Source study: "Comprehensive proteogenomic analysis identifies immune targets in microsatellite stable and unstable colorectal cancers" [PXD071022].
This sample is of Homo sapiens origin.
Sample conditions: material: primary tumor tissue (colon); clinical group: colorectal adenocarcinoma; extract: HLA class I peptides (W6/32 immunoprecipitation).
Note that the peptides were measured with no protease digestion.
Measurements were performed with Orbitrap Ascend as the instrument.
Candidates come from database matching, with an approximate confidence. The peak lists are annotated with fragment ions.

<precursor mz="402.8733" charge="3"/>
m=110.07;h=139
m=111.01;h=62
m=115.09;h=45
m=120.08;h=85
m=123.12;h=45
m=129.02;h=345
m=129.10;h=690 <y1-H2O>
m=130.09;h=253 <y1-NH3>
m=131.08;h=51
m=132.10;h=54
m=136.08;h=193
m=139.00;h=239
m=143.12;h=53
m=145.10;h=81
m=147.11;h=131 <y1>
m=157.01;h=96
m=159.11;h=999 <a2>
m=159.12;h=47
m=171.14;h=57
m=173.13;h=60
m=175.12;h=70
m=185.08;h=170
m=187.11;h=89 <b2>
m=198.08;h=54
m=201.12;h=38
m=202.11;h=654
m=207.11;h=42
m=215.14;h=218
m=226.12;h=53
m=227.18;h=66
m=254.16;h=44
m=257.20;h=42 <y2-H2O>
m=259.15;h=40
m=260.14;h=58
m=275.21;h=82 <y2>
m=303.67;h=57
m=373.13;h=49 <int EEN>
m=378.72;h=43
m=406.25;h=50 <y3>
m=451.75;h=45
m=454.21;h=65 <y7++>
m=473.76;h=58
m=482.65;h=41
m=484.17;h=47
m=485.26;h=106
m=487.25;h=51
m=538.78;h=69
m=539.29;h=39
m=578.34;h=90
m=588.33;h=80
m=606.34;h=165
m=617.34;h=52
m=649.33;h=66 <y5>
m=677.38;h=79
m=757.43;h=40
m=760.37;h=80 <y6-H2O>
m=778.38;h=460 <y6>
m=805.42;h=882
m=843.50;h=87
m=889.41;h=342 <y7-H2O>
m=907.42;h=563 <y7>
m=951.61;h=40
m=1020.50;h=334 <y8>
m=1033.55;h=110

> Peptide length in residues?
Its length is 10 residues.

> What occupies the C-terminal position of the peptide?
It is lysine (K).

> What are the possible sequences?
* SVIEENEMKK | 99%

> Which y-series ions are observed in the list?
y1, y2, y3, y5, y6, y7 and y8.

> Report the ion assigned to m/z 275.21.
The ion at m/z 275.21 is y2, corresponding to the last 2 residues (KK), charge 1+.